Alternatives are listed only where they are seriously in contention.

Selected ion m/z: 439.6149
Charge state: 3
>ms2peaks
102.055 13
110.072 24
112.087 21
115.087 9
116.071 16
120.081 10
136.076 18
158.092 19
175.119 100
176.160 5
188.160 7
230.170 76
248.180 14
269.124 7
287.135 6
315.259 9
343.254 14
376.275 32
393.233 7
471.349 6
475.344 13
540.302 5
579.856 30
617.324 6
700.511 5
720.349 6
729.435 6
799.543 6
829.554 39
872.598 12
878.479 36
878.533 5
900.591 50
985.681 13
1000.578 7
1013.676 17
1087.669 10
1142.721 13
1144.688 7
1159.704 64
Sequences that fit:
#1 [TMT6plex]-IK[TMT6plex]EALER [85%]
#2 [TMT6plex]-LK[TMT6plex]EAIER [15%]
These differ only by I and L, which have the same mass.
Modified residues: a TMT 6/10/11-plex tag on the N-terminus and a TMT 6/10/11-plex tag on K2 | Matched intensity: 54% | Bond coverage: 6 of 6 | Measured neutral mass: 1315.823 Da | Order taken from the database: none
Fragment assignments, taking the likeliest candidate:
- y1, 175.119
- y5, 617.324
- b1, 343.254
- b2, 700.511
- b3, 829.554
- b4, 900.591
- b5, 1013.676
- b6, 1142.721
- y1-NH3, 158.092
- y2-NH3, 287.135
- a1, 315.259
- a4, 872.598
- a5, 985.681
- Imm-E, 102.055
- Imm-R-NH3, 112.087
- intact tag, 230.170

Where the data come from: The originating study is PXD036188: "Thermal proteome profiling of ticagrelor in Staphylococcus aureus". The sample analysed here came from Staphylococcus aureus. Digest: trypsin. Spectrometer: Q Exactive.